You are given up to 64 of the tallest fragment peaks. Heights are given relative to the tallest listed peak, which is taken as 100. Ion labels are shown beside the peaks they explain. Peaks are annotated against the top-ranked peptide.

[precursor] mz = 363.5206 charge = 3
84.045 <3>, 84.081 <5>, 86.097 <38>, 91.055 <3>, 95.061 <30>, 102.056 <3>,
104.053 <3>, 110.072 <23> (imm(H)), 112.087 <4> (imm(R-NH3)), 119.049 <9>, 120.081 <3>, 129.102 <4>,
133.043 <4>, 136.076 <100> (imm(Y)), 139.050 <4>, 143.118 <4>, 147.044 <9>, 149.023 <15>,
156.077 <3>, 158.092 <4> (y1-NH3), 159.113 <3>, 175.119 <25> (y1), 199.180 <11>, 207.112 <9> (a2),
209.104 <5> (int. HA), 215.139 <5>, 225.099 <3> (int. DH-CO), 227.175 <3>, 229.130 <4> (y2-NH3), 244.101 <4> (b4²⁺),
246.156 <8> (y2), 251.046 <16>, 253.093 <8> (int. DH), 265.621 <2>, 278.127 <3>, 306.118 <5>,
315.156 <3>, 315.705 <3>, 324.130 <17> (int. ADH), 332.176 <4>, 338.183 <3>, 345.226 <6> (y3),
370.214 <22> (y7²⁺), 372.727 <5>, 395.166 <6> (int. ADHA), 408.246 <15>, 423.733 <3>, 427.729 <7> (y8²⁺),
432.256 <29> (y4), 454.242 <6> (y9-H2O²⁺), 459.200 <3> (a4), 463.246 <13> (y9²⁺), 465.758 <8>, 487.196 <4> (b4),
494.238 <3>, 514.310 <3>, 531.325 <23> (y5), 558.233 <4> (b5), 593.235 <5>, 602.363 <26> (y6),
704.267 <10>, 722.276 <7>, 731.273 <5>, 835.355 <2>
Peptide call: YADHAVSVAR, probability 99%
Modifications: none
Intensity explained: 58%
Protein's organism: Frankia alni
Neutral mass: 1087.540 Da
Residues whose order the peaks leave open: none

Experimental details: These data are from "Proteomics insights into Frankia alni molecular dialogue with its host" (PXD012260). Organism(s): Frankia alni ACN14a. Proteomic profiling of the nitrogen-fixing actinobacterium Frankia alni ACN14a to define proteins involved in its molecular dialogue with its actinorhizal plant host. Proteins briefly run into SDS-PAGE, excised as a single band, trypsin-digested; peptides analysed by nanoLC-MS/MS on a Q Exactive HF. Sample details: strain: ACN14a. Proteins were digested with trypsin.